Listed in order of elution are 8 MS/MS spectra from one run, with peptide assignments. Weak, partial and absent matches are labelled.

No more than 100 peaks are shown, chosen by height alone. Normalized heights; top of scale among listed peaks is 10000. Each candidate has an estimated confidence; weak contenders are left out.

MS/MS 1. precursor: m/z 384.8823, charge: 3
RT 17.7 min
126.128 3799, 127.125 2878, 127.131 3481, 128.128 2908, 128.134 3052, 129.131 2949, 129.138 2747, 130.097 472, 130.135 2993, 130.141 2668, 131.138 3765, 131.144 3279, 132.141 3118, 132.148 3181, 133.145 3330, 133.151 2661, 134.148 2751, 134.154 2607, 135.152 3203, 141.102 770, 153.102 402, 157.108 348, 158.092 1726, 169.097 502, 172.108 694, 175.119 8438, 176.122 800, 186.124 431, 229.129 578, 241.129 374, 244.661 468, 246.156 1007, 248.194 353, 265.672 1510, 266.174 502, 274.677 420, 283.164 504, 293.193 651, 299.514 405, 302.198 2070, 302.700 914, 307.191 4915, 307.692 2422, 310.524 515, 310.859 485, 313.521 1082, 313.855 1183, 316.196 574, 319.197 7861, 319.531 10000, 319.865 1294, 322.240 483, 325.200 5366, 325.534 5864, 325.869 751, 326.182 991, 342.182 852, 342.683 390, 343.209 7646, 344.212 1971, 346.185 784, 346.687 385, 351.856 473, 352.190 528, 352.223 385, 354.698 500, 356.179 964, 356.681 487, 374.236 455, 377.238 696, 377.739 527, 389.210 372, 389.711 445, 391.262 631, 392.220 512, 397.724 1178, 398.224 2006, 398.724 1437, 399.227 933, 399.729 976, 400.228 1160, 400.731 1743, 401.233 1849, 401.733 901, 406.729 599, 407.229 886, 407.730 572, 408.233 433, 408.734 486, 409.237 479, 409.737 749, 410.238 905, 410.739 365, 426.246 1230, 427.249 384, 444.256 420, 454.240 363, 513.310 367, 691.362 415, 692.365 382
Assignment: [+304.2071]-DVFSGPAR
Est. probability: 0.50
Neutral mass: 1151.625 Da
Fragment ions: 175.119 is y1 | 343.209 is y3 | 325.200 is y3-H2O | 126.128 is tag reporter | 131.138 is tag reporter | 127.131 is tag reporter | 133.145 is tag reporter | 131.144 is tag reporter | 135.152 is tag reporter | 132.148 is tag reporter | 132.141 is tag reporter | 128.134 is tag reporter | 130.135 is tag reporter | 129.131 is tag reporter | 128.128 is tag reporter | 127.125 is tag reporter | 134.148 is tag reporter | 129.138 is tag reporter | 130.141 is tag reporter | 133.151 is tag reporter | 134.154 is tag reporter | 344.212 is y3 13C | 158.092 is y1-NH3 | 400.228 is y4 | 246.156 is y2 | 326.182 is y3-NH3 | 176.122 is y1 13C | 172.108 is y3^2+ | 229.129 is y2-NH3 | 157.108 is y1-H2O

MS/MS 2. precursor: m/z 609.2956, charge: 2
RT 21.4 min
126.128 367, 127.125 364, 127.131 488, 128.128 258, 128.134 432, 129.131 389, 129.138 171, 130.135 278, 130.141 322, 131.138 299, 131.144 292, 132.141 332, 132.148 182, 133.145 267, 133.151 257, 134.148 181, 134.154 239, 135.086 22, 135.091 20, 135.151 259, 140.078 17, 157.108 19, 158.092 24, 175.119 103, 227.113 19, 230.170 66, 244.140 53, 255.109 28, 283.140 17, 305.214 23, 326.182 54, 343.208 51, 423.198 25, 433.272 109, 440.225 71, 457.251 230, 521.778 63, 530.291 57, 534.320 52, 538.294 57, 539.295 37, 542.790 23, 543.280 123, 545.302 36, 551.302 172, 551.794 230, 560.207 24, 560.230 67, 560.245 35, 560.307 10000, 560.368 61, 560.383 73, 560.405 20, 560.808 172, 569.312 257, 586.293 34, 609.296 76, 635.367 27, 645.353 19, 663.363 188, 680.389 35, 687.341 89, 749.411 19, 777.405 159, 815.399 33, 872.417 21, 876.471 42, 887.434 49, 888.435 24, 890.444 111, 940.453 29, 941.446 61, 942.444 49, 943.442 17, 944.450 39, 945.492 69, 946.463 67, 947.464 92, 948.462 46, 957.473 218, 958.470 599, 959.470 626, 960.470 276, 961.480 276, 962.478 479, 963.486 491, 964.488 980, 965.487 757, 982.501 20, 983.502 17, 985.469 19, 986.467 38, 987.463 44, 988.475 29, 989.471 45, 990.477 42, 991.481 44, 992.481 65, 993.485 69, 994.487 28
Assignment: [+304.2071]-QTENVS[+79.9663]R
Est. probability: 0.65
Neutral mass: 1216.577 Da
Fragment ions: 560.307 is prec-H3PO4^2+ | 127.131 is tag reporter | 128.134 is tag reporter | 129.131 is tag reporter | 126.128 is tag reporter | 127.125 is tag reporter | 132.141 is tag reporter | 130.141 is tag reporter | 131.138 is tag reporter | 131.144 is tag reporter | 130.135 is tag reporter | 133.145 is tag reporter | 135.151 is tag reporter | 128.128 is tag reporter | 133.151 is tag reporter | 134.154 is tag reporter | 457.251 is y4-H3PO4 | 663.363 is b3 | 132.148 is tag reporter | 134.148 is tag reporter | 129.138 is tag reporter | 777.405 is b4 | 433.272 is b1 | 175.119 is y1 | 687.341 is y6-H3PO4 | 609.296 is prec^2+ | 945.492 is b6-H3PO4 | 244.140 is y2-H3PO4 | 534.320 is b2 | 343.208 is y3-H3PO4 | 876.471 is b5 | 586.293 is y5-H3PO4 | 635.367 is a3 | 158.092 is y1-NH3 | 305.214 is intact tag | 157.108 is y1-H2O | 645.353 is b3-H2O | 749.411 is a4

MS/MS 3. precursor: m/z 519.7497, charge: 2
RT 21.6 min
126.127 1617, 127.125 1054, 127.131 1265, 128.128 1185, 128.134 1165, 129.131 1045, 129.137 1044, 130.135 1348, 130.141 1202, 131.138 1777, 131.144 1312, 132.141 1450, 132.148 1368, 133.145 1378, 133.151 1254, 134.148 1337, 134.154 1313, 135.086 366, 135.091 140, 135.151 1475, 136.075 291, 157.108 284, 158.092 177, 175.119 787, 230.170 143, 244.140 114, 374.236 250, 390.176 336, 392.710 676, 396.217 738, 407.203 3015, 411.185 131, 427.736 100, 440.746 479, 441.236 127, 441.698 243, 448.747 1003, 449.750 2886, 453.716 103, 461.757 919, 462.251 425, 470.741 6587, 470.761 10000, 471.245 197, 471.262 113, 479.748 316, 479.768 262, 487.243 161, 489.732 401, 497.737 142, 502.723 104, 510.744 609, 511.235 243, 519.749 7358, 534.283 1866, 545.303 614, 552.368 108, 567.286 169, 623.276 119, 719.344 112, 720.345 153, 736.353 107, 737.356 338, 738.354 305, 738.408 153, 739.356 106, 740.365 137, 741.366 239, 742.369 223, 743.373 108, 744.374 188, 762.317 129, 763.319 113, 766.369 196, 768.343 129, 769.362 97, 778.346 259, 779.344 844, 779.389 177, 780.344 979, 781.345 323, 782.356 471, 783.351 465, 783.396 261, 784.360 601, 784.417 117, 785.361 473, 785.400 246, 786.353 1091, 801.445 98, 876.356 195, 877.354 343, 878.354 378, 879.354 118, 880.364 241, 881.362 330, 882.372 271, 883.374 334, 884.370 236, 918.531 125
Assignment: not identified
Neutral mass: 1037.485 Da

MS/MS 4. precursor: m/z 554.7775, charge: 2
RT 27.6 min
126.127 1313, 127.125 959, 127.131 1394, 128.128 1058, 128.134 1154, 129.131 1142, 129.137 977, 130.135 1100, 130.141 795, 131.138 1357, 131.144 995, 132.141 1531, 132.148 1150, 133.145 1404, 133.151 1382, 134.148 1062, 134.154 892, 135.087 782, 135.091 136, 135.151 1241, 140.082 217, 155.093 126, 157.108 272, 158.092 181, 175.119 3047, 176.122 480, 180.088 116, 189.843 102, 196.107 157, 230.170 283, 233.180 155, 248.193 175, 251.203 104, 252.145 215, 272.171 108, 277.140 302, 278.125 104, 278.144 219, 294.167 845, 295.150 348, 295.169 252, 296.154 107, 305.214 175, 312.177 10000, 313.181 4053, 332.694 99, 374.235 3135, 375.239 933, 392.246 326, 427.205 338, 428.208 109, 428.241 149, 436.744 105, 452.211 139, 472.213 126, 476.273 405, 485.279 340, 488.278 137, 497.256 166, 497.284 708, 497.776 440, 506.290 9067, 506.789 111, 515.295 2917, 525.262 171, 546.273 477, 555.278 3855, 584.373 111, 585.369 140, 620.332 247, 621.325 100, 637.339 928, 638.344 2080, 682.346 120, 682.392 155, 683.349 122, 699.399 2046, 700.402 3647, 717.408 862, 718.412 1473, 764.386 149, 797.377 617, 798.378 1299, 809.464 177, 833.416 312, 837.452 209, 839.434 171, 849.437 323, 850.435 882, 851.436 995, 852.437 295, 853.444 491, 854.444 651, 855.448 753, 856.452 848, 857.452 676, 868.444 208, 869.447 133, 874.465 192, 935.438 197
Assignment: unidentified
Neutral mass: 1107.540 Da

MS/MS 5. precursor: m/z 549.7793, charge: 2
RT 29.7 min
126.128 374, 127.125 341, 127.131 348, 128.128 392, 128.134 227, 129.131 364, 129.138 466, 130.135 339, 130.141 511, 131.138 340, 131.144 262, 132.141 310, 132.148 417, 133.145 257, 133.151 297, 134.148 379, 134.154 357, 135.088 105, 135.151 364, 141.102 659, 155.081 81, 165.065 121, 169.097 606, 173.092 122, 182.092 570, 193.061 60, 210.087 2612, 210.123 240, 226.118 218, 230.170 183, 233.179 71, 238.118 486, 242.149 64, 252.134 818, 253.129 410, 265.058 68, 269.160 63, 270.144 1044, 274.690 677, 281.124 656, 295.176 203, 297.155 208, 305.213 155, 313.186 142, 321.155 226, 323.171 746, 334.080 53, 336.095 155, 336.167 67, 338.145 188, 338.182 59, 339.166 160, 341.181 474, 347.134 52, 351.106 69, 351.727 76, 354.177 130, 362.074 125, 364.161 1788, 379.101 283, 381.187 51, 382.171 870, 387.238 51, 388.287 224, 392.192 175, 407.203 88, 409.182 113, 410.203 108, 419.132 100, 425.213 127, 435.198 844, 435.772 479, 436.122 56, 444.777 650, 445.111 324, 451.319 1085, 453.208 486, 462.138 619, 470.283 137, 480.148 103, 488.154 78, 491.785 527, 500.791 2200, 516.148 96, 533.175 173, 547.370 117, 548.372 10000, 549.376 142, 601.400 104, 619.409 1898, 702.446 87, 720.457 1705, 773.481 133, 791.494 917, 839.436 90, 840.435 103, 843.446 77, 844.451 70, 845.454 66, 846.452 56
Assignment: [+42.0106]-AAQS[+79.9663]APK[+304.2071]
Est. probability: 0.25
Neutral mass: 1097.544 Da
Fragment ions: 500.791 is prec-H3PO4^2+ | 619.409 is y3 | 451.319 is y1 | 382.171 is b4-H3PO4 | 462.138 is b4-H2O | 130.141 is tag reporter | 453.208 is b5-H3PO4 | 129.138 is tag reporter | 132.148 is tag reporter | 128.128 is tag reporter | 134.148 is tag reporter | 126.128 is tag reporter | 129.131 is tag reporter | 135.151 is tag reporter | 134.154 is tag reporter | 127.131 is tag reporter | 127.125 is tag reporter | 131.138 is tag reporter | 130.135 is tag reporter | 132.141 is tag reporter | 133.151 is tag reporter | 131.144 is tag reporter | 133.145 is tag reporter | 128.134 is tag reporter | 533.175 is b5-H2O | 336.095 is int. S[+79.9663]AP | 305.213 is intact tag | 601.400 is y3-H2O | 480.148 is b4

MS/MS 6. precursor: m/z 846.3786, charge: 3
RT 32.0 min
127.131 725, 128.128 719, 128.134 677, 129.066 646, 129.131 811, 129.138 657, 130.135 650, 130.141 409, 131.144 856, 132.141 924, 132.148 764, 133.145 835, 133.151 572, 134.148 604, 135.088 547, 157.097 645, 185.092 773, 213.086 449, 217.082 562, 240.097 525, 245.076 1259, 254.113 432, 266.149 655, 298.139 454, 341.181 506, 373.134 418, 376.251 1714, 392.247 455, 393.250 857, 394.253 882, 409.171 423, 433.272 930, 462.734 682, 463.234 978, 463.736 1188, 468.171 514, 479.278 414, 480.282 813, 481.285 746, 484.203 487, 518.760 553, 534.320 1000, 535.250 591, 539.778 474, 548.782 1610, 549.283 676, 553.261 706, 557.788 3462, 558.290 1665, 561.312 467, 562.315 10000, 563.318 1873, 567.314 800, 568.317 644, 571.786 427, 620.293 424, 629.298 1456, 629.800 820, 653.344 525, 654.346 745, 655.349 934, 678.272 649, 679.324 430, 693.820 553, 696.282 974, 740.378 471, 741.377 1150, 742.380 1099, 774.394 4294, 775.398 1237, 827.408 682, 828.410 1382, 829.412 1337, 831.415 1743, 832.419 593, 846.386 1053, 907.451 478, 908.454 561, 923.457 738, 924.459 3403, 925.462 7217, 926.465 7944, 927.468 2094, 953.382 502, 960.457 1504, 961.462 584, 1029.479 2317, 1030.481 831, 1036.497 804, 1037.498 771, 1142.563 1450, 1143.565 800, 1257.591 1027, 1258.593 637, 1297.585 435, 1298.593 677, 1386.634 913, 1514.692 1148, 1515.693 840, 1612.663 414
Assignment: no peptide assigned
Neutral mass: 2536.114 Da

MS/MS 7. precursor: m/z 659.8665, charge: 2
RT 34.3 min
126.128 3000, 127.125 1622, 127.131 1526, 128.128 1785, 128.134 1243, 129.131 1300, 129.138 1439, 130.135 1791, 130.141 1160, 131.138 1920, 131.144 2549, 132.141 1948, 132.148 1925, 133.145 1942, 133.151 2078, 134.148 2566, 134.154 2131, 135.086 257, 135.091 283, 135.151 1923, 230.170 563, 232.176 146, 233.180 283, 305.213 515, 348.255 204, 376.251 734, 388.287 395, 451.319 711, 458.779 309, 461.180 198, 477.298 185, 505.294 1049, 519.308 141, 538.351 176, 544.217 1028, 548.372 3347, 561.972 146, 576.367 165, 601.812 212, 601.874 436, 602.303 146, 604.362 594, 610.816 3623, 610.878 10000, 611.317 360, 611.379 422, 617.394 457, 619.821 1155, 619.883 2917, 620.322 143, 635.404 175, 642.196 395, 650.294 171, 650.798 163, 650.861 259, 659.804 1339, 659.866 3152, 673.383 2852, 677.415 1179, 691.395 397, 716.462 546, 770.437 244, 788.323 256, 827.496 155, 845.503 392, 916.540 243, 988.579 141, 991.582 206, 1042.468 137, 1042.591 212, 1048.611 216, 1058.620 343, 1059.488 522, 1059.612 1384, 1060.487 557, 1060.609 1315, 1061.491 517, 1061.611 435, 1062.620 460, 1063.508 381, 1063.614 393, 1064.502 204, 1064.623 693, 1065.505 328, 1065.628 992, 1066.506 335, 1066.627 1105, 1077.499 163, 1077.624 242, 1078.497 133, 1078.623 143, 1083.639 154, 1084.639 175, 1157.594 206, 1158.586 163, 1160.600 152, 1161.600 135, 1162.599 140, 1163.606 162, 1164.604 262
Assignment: unknown
Neutral mass: 1317.718 Da

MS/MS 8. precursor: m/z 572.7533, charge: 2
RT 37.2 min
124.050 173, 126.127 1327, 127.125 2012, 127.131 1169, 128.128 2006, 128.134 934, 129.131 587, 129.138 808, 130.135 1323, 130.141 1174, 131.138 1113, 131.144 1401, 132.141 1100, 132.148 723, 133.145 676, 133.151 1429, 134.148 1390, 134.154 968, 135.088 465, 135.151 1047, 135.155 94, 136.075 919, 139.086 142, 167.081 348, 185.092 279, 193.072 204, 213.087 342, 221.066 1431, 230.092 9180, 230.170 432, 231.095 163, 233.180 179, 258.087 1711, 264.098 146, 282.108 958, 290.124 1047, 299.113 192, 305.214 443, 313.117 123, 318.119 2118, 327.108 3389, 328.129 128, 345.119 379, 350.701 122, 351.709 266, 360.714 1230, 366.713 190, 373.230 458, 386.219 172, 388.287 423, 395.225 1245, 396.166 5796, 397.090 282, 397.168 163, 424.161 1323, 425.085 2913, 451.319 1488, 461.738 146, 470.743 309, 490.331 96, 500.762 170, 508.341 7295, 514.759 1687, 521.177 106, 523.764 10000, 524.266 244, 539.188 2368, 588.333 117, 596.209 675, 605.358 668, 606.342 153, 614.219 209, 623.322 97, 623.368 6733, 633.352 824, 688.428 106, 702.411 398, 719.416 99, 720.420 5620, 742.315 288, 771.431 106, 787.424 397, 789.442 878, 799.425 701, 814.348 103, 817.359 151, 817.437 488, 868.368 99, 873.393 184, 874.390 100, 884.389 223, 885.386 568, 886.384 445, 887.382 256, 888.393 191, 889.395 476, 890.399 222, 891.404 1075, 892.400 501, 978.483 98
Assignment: none found
Neutral mass: 1143.492 Da

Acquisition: The biological source of the sample is Homo sapiens. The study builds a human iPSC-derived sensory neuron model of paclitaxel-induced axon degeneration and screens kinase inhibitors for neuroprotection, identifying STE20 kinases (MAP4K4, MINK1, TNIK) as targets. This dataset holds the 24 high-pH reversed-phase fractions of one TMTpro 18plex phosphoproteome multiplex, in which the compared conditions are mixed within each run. The sample: run type: fraction series; extract: Fe-NTA phosphopeptide enrichment; fraction: 7. The protease here was trypsin. Spectra from Orbitrap Ascend, fragmentation method HCD.